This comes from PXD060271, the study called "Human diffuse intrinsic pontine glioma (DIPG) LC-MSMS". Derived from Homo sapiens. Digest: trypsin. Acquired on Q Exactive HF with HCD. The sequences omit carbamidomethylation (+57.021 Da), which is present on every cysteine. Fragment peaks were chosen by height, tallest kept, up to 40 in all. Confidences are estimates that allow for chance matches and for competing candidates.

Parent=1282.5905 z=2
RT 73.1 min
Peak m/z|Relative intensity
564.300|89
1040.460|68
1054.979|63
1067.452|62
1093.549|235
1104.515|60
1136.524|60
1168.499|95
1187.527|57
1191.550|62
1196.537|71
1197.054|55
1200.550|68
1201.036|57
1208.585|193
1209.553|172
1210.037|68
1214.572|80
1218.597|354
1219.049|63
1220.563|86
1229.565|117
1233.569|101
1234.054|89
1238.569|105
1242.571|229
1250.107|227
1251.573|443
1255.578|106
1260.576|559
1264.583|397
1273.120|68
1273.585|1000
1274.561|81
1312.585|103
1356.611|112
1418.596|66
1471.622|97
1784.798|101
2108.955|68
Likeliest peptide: ELLESNFTLVGDDGTNKEATSTGK plus a calcium ion in place of two protons (+37.947 Da), site not determined - low
Measured neutral mass: 2563.166 Da
Peak labels: 564.300 [y6]; 1040.460 [y20²⁺]; 1093.549 [y11]; 1191.550 [y12-NH3]; 1200.550 [b23-H2O²⁺]; 1201.036 [b23-NH3²⁺]; 1208.585 [y12]; 1209.553 [b23²⁺]; 1273.585 [precursor-H2O²⁺]; 1356.611 [b12]; 1418.596 [y14]; 1471.622 [b13]